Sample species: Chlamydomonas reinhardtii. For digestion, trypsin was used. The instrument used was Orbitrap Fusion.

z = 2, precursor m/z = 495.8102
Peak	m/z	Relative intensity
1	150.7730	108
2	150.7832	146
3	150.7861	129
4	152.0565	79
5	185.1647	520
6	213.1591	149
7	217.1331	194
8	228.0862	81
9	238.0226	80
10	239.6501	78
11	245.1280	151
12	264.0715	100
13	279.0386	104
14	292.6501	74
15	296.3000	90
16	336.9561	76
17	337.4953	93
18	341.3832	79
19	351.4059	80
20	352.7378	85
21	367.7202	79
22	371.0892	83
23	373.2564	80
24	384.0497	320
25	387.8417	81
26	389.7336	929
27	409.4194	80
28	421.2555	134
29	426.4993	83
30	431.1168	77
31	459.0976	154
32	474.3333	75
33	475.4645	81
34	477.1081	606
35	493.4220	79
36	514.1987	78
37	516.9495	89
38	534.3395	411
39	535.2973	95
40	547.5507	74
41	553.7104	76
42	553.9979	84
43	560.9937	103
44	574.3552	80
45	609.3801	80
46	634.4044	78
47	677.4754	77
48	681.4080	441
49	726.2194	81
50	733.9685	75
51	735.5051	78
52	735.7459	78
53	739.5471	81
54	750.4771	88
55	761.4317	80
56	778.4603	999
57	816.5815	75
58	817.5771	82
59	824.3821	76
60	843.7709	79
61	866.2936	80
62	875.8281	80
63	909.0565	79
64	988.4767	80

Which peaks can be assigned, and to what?
a2+ 185.1647, b2+ 213.1591, y6++ 389.7336, y3+ 421.2555, y4+ 534.3395, y5+ 681.4080, y6-NH3+ 761.4317, y6+ 778.4603

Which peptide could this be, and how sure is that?
VIPFLFVR
Confidence: 99%
Also possible: none close

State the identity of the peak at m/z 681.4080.
m/z 681.4080 is y5+: the last 5 residues (FLFVR), charge 1+.